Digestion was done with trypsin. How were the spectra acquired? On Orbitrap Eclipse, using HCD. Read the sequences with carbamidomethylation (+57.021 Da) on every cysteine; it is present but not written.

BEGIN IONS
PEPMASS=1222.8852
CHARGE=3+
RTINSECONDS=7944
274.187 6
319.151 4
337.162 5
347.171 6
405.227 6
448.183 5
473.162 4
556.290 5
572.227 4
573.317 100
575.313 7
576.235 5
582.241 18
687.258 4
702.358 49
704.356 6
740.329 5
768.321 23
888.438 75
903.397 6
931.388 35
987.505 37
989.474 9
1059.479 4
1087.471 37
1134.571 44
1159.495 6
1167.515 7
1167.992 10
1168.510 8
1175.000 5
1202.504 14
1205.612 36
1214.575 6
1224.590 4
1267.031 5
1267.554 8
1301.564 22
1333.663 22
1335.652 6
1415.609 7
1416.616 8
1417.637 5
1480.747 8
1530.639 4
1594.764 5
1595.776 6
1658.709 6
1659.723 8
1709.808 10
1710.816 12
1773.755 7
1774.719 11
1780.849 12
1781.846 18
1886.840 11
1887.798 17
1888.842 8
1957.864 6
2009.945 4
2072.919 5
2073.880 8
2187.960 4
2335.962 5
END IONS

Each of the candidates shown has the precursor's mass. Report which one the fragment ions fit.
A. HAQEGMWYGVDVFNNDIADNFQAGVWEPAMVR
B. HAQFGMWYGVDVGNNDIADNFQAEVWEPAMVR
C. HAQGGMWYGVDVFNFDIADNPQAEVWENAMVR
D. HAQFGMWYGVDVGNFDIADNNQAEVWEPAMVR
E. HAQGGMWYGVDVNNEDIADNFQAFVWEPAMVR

(E)

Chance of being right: 99%
Labelled peaks: 274.187 is y2 +VR, 405.227 is y3 +M, 573.317 is y5 +PA, 702.358 is y6 +E, 888.438 is y7 +W, 987.505 is y8 +V, 1134.571 is y9 +F, 1205.612 is y10 +A, 1333.663 is y11 +Q, 1480.747 is y12 +F, 1594.764 is y13 +N, 1709.808 is y14 +D, 1780.849 is y15 +A, 337.162 is b3 +HAQ, 582.241 is b6 +GGM, 768.321 is b7 +W, 931.388 is b8 +Y, 1087.471 is b10 +GV, 1202.504 is b11 +D, 1301.564 is b12 +V, 1415.609 is b13 +N, 1658.709 is b15 +NE, 1773.755 is b16 +D, 1886.840 is b17 +I, 1957.864 is b18 +A, 1167.515 is b21(2+) +DNF, 1267.031 is b23(2+) +QA, 556.290 is y5-NH3, 319.151 is b3-H2O, 740.329 is a7, 903.397 is a8, 1059.479 is a10, 347.171 is internal FQA, 448.183 is internal ADNF, 473.162 is internal NNED, 1416.616 is b13 isotope, 1595.776 is y13 isotope, 1659.723 is b15 isotope, 1710.816 is y14 isotope, 1781.846 is y15 isotope